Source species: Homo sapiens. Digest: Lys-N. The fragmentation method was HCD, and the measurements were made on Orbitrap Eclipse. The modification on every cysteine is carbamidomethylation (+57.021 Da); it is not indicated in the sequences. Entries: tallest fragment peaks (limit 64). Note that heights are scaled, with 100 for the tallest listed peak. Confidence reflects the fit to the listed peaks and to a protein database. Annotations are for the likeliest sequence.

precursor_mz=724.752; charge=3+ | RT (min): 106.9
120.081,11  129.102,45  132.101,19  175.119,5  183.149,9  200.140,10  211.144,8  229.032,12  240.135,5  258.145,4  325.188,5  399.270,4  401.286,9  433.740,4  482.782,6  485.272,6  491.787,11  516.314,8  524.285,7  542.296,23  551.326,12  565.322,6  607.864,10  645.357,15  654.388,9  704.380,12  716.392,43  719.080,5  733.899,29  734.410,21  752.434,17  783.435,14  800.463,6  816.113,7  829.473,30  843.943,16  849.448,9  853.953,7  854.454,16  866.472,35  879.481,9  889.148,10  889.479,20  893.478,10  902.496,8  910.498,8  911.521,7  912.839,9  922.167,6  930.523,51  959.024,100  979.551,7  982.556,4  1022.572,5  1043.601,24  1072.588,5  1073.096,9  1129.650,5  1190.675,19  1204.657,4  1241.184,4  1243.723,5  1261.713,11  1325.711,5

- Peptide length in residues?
  Its length is 19 residues.

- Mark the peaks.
  - y1 +R, 175.119
- y3 +IL, 401.286
- y4 +D, 516.314
- y5 +E, 645.357
- y6 +A, 716.392
- y7 +L, 829.473
- y8 +T, 930.523
- y9 +L, 1043.601
- y10 +F, 1190.675
- y11 +A, 1261.713
- y18²⁺, 1022.572
- b2 +KA, 200.140
- b6, 654.388
- b7 +E, 783.435
- b8 +K, 911.521
- b9²⁺ +A, 491.787
- b10²⁺ +F, 565.322
- b5-NH3, 524.285
- b9-H2O²⁺, 482.782
- prec-NH3³⁺, 719.080
- immonium F, 120.081

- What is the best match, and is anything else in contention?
  KANINIEKAFLTLAEDILR
Assignment confidence: 99%
Probable co-eluting peptide: KEGGLGPLNIPLLADVTRRLSEDYGVL (4+), giving y1 132.101, b2 258.145, b5 485.272, b6 542.296, b8 752.434, b9 866.472, b10 979.551